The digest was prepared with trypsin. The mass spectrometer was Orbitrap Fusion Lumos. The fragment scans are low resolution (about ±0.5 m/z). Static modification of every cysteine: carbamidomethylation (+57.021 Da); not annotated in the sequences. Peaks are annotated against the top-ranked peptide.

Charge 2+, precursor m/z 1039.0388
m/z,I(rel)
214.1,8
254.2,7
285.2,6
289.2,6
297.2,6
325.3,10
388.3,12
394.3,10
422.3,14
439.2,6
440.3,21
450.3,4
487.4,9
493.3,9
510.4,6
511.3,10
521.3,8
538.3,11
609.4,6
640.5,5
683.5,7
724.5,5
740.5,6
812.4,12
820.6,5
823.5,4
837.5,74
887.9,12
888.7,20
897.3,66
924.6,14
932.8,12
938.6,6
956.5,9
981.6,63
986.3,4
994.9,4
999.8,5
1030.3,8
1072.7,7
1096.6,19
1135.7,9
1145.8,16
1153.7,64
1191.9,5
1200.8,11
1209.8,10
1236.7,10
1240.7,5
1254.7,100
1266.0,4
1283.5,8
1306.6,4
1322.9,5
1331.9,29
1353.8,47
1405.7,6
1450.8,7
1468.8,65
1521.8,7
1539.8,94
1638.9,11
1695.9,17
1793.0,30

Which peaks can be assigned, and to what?
y2 +NR 289.2 | y3 +V 388.3 | y4 +V 487.4 | y6 +PV 683.5 | y7 +G 740.5 | y8 +P 837.5 | y11 +DGS 1096.6 | y12 +G 1153.7 | y13 +T 1254.7 | y14 +V 1353.8 | y15 +D 1468.8 | y16 +A 1539.8 | y17 +V 1638.9 | y18 +G 1695.9 | y19 +P 1793.0 | y19++ 897.3 | y20++ +A 932.8 | b2 +VN 214.1 | b3 +A 285.2 | b5 +PG 439.2 | b6 +V 538.3 | b7 +A 609.4 | b8 +D 724.5 | b9 +V 823.5 | b14 1240.7 | y8-NH3 820.6 | y13-H2O 1236.7 | y15-H2O 1450.8 | y16-H2O 1521.8 | b5-NH3 422.3 | b6-NH3 521.3 | a6 510.4 | y9 or b10 924.6 | y10 or b11 981.6 | y12-H2O or b13-H2O 1135.7 | parent-H2O++ 1030.3

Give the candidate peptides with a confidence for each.
1. VNAPGVADVTGDGSPGPVVVNR (near certain)

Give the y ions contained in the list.
y2, y3, y4, y6, y7, y8, y11, y12, y13, y14, y15, y16, y17, y18, y19 and y20.